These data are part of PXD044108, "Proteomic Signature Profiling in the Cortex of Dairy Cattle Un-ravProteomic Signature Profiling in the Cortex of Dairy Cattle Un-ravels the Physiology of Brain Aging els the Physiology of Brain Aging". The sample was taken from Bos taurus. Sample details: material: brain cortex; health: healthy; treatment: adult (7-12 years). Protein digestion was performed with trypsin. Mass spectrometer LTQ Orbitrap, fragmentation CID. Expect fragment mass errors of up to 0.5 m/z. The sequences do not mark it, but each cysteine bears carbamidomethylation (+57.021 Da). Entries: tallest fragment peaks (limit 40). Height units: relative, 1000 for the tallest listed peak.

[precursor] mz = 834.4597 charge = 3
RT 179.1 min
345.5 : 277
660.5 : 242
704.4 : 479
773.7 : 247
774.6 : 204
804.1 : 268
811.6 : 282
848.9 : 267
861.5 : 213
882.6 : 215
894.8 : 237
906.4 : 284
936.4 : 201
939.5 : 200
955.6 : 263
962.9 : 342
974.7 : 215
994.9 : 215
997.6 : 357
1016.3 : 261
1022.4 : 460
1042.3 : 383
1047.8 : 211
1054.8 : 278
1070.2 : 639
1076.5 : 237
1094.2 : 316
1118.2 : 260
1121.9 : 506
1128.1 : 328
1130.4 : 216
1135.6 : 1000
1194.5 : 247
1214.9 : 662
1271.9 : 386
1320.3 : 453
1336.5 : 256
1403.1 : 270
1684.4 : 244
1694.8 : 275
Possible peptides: {"N(deam)GVAIVDIVDPLISLSGEYSIIGR": "35%", "something else": "65%"}
Neutral mass: 2500.357 Da
What each peak is:
345.5 : 277 = n/a
660.5 : 242 = b13(2+)
704.4 : 479 = y13(2+) or b14(2+)
773.7 : 247 = n/a
774.6 : 204 = n/a
804.1 : 268 = b16(2+)
811.6 : 282 = n/a
848.9 : 267 = n/a
861.5 : 213 = n/a
882.6 : 215 = n/a
894.8 : 237 = n/a
906.4 : 284 = n/a
936.4 : 201 = n/a
939.5 : 200 = n/a
955.6 : 263 = n/a
962.9 : 342 = n/a
974.7 : 215 = n/a
994.9 : 215 = n/a
997.6 : 357 = n/a
1016.3 : 261 = n/a
1022.4 : 460 = b20(2+)
1042.3 : 383 = n/a
1047.8 : 211 = n/a
1054.8 : 278 = n/a
1070.2 : 639 = n/a
1076.5 : 237 = n/a
1094.2 : 316 = y10 or b11
1118.2 : 260 = n/a
1121.9 : 506 = n/a
1128.1 : 328 = n/a
1130.4 : 216 = n/a
1135.6 : 1000 = b22(2+)
1194.5 : 247 = n/a
1214.9 : 662 = n/a
1271.9 : 386 = n/a
1320.3 : 453 = b13
1336.5 : 256 = n/a
1403.1 : 270 = n/a
1684.4 : 244 = n/a
1694.8 : 275 = n/a